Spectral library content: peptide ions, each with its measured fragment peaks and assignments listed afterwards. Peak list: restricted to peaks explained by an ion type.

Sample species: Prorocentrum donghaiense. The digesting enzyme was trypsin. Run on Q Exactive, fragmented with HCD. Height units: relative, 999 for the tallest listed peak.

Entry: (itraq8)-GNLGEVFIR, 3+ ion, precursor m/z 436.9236
(102.055,179) imm E;
(158.092,105) y1-NH3;
(175.119,516) y1;
(271.176,144) y2-NH3;
(286.139,110) internal GEV;
(288.203,185) y2;
(305.209,175) intact tag;
(362.231,327) b1;
(435.271,314) y3;
(448.278,170) a2;
(476.274,999) b2;
(534.339,302) y4;
(646.379,148) b4;
(663.379,128) y5;
(720.400,328) y6
Reliability: very high, 99%

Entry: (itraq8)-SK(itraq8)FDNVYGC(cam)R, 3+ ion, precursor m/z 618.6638
(136.076,103) imm Y;
(158.092,150) y1-NH3;
(175.119,564) y1;
(305.211,162) intact tag;
(375.145,163) y3-NH3;
(392.171,165) y3;
(392.245,146) b1;
(543.823,216) b4²⁺;
(555.233,216) y4;
(600.843,218) b5²⁺;
(768.341,999) y6;
(883.367,121) y7;
(1030.437,401) y8
Reliability: very high, 99%

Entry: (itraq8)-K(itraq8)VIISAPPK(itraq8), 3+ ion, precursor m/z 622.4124
(274.685,229) y2²⁺;
(305.208,363) intact tag;
(323.214,437) y3²⁺;
(369.256,999) b1²⁺;
(418.790,931) b2²⁺;
(451.314,680) y1;
(475.332,753) b3²⁺;
(531.876,225) b4²⁺;
(548.368,568) y2;
(566.385,333) b5-H2O²⁺;
(575.392,153) b5²⁺;
(601.905,118) b6-H2O²⁺;
(645.418,709) y3
Reliability: very high, 99%

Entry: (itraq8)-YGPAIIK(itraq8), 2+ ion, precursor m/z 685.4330
(136.076,356) imm Y;
(226.118,195) internal GPA;
(305.208,538) intact tag;
(440.278,451) a1;
(451.313,966) y1;
(468.272,999) b1;
(525.294,445) b2;
(564.400,448) y2;
(693.384,360) b4;
(806.470,442) b5;
(902.596,337) y6;
(919.549,217) b6
Reliability: very high, 98%

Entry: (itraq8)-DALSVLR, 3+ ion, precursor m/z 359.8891
(112.087,30) imm R-NH3;
(158.092,104) y1-NH3;
(159.113,213) internal SV-CO;
(175.119,391) y1;
(187.108,106) internal SV;
(271.176,185) y2-NH3;
(288.203,178) y2;
(387.271,110) y3;
(420.236,999) b1;
(457.276,30) y4-NH3;
(463.278,90) a2;
(474.303,628) y4;
(491.274,334) b2;
(569.374,20) y5-H2O;
(587.383,63) y5;
(604.354,31) b3;
(658.429,19) y6
Reliability: very high, 99%